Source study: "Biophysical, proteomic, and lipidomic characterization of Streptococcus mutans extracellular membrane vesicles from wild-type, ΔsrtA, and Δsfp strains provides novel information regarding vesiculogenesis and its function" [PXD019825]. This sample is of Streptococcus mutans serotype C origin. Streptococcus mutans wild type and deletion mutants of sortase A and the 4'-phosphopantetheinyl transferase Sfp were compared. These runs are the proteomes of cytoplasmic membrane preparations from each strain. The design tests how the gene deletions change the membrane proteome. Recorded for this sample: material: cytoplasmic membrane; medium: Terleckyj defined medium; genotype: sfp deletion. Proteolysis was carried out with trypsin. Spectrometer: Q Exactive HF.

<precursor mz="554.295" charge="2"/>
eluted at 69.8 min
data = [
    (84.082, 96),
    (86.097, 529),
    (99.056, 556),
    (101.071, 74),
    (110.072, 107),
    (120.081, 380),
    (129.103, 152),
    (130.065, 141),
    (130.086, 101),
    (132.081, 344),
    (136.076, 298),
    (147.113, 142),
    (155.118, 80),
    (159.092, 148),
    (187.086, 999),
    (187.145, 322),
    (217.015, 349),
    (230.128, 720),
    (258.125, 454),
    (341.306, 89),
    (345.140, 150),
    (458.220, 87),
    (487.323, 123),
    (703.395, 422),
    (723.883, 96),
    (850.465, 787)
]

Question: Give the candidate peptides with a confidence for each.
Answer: AWFSEQLVK
Probability: 0.99

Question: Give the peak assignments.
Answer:
850.465  y7
230.128  a2
86.097  imm(L/I)
258.125  b2
703.395  y6
120.081  imm(F)
129.103  y1-H2O
345.140  SEQ internal
159.092  imm(W)
147.113  y1
487.323  y4
130.086  y1-NH3
84.082  imm(K-NH3)
458.220  SEQL internal
101.071  imm(Q)

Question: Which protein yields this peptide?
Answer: Histidinol-phosphate aminotransferase (hisC, Q8DTQ4), residues 270 to 278.

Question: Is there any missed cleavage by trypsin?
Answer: None.